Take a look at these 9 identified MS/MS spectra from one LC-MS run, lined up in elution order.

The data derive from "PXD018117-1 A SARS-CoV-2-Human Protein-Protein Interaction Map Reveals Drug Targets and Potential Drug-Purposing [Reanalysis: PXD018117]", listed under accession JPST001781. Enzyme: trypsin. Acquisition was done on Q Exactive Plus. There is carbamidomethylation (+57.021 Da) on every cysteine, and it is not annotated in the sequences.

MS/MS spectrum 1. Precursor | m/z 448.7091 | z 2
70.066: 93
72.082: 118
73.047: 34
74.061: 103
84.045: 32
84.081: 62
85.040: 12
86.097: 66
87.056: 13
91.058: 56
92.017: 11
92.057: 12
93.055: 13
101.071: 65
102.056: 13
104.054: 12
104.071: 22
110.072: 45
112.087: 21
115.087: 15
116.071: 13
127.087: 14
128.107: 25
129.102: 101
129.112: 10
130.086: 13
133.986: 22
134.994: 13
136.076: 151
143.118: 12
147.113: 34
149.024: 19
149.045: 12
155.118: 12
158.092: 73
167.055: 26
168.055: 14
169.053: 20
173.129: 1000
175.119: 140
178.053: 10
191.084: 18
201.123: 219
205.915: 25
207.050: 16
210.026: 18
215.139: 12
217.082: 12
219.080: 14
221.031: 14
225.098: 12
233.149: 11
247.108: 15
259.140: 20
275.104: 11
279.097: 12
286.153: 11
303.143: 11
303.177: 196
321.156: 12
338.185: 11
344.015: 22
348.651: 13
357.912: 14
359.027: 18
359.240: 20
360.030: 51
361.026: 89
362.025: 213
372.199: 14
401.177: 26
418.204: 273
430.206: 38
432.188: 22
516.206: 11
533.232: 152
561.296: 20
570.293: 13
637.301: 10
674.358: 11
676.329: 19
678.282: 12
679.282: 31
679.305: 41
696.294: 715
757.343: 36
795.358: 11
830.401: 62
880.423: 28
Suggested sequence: TVYDDGAR [near certain]
Labelled peaks: {"imm. V": 72.082, "a1": 74.061, "imm. R-NH3": 112.087, "imm. R": 129.112, "imm. Y": 136.076, "y1-NH3": 158.092, "a2": 173.129, "y1": 175.119, "b2": 201.123, "int. YD": 279.097, "y3-NH3": 286.153, "y3": 303.177, "y6^2": 348.651, "y4-NH3": 401.177, "y4": 418.204, "y5-NH3": 516.206, "y5": 533.232, "y6-H2O": 678.282, "y6": 696.294, "y7": 795.358}

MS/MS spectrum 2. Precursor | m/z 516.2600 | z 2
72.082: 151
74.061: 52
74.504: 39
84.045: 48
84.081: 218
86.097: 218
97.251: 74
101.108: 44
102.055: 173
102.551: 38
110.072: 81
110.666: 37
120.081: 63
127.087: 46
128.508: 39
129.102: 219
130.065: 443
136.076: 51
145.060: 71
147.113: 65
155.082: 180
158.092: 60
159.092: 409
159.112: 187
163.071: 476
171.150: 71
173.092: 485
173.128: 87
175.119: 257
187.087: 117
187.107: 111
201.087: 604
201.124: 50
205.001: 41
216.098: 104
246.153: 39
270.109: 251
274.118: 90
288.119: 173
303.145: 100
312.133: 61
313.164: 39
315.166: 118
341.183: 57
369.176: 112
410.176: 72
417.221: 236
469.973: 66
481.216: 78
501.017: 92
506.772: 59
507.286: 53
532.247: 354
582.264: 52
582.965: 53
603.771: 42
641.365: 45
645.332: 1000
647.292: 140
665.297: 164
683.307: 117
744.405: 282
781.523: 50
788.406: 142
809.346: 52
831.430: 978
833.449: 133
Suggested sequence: AESVLDNQR [near certain]
Labelled peaks: {"imm. V": 72.082, "imm. E-H2O": 84.045, "imm. L/I": 86.097, "imm. E": 102.055, "y1-NH3": 158.092, "int. SV-CO": 159.112, "a2": 173.092, "y1": 175.119, "int. SV": 187.107, "b2": 201.087, "b3-H2O": 270.109, "b3": 288.119, "b4-H2O": 369.176, "y3": 417.221, "y4": 532.247, "y5": 645.332, "y6": 744.405, "y7": 831.430}

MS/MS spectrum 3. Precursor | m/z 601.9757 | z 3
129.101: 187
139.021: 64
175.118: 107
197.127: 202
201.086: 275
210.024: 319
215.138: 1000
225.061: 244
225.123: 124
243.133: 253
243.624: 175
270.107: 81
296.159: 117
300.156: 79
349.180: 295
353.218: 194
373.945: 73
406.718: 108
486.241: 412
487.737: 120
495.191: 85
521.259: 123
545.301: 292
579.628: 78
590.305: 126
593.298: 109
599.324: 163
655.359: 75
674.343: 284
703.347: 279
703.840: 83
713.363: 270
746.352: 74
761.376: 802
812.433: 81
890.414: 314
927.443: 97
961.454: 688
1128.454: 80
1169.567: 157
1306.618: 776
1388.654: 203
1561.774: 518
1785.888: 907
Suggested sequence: ELGVVHNQDVNLHSSR [near certain]
Labelled peaks: {"y1": 175.118, "a2": 215.138, "b2-H2O": 225.123, "b2": 243.133, "y4^2": 243.624, "b3": 300.156, "y3": 349.180, "y7^2": 406.718, "y4": 486.241, "b9-H2O^2": 487.737, "int. HNQD": 495.191, "y5": 599.324, "y12^2": 703.347, "y6": 713.363, "y7": 812.433, "y10": 1169.567, "y11": 1306.618, "y12-NH3": 1388.654, "y14": 1561.774}

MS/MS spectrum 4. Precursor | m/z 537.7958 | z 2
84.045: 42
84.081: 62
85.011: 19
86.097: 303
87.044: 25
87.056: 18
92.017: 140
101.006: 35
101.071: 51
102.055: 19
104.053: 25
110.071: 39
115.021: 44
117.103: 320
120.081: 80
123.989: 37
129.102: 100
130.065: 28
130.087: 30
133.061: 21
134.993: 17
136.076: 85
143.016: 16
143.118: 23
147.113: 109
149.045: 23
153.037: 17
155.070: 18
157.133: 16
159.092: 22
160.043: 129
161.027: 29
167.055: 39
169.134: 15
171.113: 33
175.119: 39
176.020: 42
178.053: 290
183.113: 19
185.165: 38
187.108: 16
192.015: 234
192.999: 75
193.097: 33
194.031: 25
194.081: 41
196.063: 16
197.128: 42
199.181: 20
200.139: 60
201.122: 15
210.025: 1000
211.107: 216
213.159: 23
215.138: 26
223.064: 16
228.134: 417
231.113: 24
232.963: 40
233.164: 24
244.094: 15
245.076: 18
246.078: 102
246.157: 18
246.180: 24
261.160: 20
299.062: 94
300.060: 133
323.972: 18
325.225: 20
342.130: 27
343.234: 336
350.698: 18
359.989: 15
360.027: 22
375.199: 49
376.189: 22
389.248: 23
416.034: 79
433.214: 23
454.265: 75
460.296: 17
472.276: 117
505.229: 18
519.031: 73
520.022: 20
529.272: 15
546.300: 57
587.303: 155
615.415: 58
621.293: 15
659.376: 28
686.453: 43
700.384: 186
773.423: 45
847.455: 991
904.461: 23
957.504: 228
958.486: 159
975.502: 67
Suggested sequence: VQFIDEPVK [near certain]
Labelled peaks: {"imm. E-H2O": 84.045, "imm. K-NH3": 84.081, "imm. L/I": 86.097, "imm. Q": 101.071, "imm. E": 102.055, "imm. F": 120.081, "y1-H2O": 129.102, "y1-NH3": 130.087, "y1": 147.113, "int. PV-CO": 169.134, "int. PV": 197.128, "a2": 200.139, "b2-NH3": 211.107, "b2": 228.134, "int. FI-CO": 233.164, "int. DE": 245.076, "y2": 246.180, "int. FI": 261.160, "y3-H2O": 325.225, "int. DEP": 342.130, "y3": 343.234, "y6^2": 350.698, "b3": 375.199, "int. FID": 376.189, "y4-H2O": 454.265, "y4": 472.276, "int. FIDE": 505.229, "y5": 587.303, "y6": 700.384, "y7": 847.455, "y8-H2O": 957.504, "y8-NH3": 958.486}

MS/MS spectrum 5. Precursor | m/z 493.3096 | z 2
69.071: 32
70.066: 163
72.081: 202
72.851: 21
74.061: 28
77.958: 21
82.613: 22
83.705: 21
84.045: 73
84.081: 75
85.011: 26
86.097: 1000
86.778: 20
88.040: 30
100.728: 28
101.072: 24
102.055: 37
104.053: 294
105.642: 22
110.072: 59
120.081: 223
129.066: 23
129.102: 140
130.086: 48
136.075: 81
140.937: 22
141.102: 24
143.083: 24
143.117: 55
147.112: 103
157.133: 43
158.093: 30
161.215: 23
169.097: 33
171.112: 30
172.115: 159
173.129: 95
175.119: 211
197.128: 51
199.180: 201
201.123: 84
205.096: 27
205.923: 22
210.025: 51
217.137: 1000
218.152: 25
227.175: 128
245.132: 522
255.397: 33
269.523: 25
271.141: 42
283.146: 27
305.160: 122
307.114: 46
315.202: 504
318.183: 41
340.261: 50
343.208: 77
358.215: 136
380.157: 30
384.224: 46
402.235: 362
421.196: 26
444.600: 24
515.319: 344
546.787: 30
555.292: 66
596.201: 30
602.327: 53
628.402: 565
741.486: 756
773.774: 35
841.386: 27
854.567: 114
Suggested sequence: MLILISPAK [near certain]
Labelled peaks: {"imm. P": 70.066, "imm. K-NH3": 84.081, "imm. L/I": 86.097, "imm. M": 104.053, "y1-H2O": 129.102, "y1-NH3": 130.086, "int. PA-CO": 141.102, "y1": 147.112, "int. PA": 169.097, "int. LI-CO": 199.180, "y2-NH3": 201.123, "a2": 217.137, "y2": 218.152, "int. LI": 227.175, "b2": 245.132, "y3": 315.202, "int. LIL": 340.261, "b3": 358.215, "y4-H2O": 384.224, "y4": 402.235, "y5": 515.319, "y6": 628.402, "y7": 741.486, "y8": 854.567}

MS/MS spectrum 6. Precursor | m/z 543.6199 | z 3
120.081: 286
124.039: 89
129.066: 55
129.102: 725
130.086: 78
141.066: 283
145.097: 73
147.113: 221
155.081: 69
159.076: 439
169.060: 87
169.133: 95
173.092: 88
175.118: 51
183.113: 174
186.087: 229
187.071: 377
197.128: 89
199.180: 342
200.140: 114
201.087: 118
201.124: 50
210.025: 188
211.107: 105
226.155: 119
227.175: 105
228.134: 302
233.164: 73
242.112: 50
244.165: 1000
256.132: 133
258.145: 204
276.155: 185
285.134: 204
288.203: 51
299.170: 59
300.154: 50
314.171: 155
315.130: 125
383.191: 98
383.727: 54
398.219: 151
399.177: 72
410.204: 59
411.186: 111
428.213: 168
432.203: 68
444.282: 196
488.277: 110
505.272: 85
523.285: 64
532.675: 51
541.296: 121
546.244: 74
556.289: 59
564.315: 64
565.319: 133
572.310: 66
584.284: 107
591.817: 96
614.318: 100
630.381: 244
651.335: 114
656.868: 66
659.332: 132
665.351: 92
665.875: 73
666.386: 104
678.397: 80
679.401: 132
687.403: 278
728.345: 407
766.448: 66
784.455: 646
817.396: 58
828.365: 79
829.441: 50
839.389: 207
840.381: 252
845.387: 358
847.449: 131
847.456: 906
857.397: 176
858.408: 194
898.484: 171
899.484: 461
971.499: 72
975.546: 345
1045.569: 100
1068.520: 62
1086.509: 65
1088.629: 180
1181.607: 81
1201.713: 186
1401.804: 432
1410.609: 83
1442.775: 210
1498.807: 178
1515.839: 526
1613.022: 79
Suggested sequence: GEIFHFNPGSVSIPK [near certain]
Labelled peaks: {"imm. F": 120.081, "y1-H2O": 129.102, "y1-NH3": 130.086, "y1": 147.113, "a2": 159.076, "b2-H2O": 169.060, "b2": 187.071, "y2-H2O": 226.155, "int. PGS": 242.112, "y2": 244.165, "b3": 300.154, "y8-H2O^2": 383.727, "int. IFH": 398.219, "int. HFN": 399.177, "int. PGSVS": 428.213, "int. FHF": 432.203, "y4": 444.282, "y10^2": 523.285, "int. PGSVSI": 541.296, "int. FHFN": 546.244, "a5": 556.289, "b5": 584.284, "y11^2": 591.817, "y6": 630.381, "y12^2": 665.351, "y7": 687.403, "y8-H2O": 766.448, "y8": 784.455, "a7": 817.396, "b7-NH3": 828.365, "b7": 845.387, "y10": 1045.569, "b10": 1086.509, "y13": 1442.775}

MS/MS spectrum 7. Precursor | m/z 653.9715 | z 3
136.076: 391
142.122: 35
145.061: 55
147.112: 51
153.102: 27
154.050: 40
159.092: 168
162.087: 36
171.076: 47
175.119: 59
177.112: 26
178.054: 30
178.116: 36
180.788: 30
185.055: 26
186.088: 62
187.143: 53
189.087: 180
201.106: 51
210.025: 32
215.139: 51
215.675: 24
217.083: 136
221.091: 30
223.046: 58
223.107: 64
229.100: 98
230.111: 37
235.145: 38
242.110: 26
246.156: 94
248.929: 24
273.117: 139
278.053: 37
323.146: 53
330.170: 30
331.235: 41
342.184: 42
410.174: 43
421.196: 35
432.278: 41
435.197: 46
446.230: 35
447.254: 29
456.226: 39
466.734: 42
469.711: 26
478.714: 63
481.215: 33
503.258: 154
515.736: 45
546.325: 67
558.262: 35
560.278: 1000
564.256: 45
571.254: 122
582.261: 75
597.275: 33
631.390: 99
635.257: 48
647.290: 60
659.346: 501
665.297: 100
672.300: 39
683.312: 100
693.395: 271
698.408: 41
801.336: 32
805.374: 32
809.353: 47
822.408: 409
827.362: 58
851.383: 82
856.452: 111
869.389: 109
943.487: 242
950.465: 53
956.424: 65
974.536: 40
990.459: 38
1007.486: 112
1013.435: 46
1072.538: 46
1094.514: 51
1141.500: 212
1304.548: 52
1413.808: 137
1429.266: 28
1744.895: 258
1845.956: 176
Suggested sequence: SEPMLNDTESYFNTAIK [near certain]
Labelled peaks: {"imm. Y": 136.076, "y1": 147.112, "a2": 189.087, "b2": 217.083, "y3": 331.235, "int. PML": 342.184, "y4": 432.278, "int. PMLN": 456.226, "y5": 546.325, "b5": 558.262, "int. PMLND": 571.254, "b6": 672.300, "y6": 693.395, "y7": 856.452, "y8": 943.487, "y9": 1072.538}

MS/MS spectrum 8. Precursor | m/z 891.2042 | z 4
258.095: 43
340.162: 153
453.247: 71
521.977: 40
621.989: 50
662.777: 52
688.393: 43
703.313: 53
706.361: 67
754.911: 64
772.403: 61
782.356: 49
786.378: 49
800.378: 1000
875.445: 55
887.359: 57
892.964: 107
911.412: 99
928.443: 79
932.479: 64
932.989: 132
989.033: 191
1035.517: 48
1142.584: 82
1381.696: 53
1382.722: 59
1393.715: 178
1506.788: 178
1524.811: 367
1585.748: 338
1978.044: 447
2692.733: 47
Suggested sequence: KLGQHAHPFFFTIPQNLPCSVTLQPGPEDTGK [very likely]
Labelled peaks: {"int. PQN": 340.162, "int. IPQN": 453.247, "b16^3": 621.989, "y7": 703.313, "b12^2": 706.361, "y8-H2O": 782.356, "y8": 800.378, "y9-NH3": 911.412, "y9": 928.443, "b16^2": 932.479, "b17^2": 989.033, "y11": 1142.584, "b24^2": 1381.696, "b12-H2O": 1393.715, "b13-H2O": 1506.788, "b13": 1524.811, "y15": 1585.748}

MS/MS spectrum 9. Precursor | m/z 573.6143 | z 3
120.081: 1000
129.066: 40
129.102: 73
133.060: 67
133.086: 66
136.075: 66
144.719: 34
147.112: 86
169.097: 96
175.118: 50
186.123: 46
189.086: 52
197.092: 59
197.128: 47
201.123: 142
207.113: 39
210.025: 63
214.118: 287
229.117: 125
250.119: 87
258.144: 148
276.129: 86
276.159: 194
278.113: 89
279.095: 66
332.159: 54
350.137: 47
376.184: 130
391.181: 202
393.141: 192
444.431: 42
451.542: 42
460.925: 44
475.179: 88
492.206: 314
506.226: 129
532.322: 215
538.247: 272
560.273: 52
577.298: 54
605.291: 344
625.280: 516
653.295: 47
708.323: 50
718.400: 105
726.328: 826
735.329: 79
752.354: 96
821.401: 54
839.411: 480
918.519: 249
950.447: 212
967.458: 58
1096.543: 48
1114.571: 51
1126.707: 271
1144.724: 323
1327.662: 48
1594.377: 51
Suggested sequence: VNYDIFQLTSFDEK [near certain]
Labelled peaks: {"imm. F": 120.081, "y1-H2O": 129.102, "imm. Y": 136.075, "y1": 147.112, "a2": 186.123, "int. TS": 189.086, "b2-NH3": 197.092, "int. DI-CO": 201.123, "b2": 214.118, "int. DI": 229.117, "int. NY-CO": 250.119, "y2-H2O": 258.144, "int. NY": 278.113, "int. YD": 279.095, "int. DIF": 376.184, "y3": 391.181, "int. NYD": 393.141, "b4-NH3": 475.179, "b4": 492.206, "int. NYDI": 506.226, "y4": 538.247, "a5": 577.298, "b5": 605.291, "y5": 625.280, "y6-H2O": 708.323, "y6": 726.328, "b6-NH3": 735.329, "b6": 752.354, "y7-H2O": 821.401, "y7": 839.411, "y8-NH3": 950.447}